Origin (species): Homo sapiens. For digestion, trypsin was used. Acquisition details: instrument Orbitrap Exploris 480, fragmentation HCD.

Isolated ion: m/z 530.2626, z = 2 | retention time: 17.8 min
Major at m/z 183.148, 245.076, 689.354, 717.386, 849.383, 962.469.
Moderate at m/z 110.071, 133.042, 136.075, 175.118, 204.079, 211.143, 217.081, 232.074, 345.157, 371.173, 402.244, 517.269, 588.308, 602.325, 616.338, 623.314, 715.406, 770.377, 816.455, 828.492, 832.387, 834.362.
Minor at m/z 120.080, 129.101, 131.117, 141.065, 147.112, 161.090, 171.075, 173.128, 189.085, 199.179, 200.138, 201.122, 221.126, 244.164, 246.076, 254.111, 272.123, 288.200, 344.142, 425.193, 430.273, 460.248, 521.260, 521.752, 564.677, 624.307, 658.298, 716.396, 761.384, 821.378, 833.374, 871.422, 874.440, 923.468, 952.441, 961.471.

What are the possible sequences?
PLC(cam)TADLNR
P(correct): 99%

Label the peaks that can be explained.
133.042: C(cam) immonium | 175.118: y1 | 183.148: a2 | 211.143: b2 | 371.173: b3 | 402.244: y3 | 425.193: y7²⁺ | 517.269: y4 | 521.260: precursor-H2O²⁺ | 521.752: precursor-NH3²⁺ | 588.308: y5 | 689.354: y6 | 849.383: y7 | 962.469: y8

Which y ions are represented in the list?
y1, y3, y4, y5, y6, y7 and y8.